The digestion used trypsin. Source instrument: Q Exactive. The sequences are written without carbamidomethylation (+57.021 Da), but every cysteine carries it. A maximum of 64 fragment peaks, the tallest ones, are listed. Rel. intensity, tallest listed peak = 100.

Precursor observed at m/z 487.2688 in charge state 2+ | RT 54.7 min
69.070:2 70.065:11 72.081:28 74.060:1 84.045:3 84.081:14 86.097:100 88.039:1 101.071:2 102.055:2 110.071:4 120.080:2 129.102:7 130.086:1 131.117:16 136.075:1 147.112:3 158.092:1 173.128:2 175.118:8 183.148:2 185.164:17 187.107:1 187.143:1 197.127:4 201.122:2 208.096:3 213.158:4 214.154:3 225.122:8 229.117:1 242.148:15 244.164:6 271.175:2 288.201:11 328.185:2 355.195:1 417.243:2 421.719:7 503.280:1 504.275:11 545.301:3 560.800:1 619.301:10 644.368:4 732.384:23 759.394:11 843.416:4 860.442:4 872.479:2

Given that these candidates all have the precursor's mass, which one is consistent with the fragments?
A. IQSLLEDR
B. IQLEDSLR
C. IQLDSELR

Answer: C
Matched b and y ions: 4 for A, 6 for B and 8 for C.

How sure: 98%
Peak labels:
175.118,y1 +R
288.201,y2 +L
417.243,y3 +E
504.275,y4 +S
619.301,y5 +D
732.384,y6 +L
860.442,y7 +Q
242.148,b2 +IQ
158.092,y1-NH3
271.175,y2-NH3
843.416,y7-NH3
421.719,y7-H2O^2+
225.122,b2-NH3
214.154,a2
201.122,internal LD-CO
229.117,internal LD
84.045,Imm-E-H2O
86.097,Imm-L/I
88.039,Imm-D
101.071,Imm-Q
102.055,Imm-E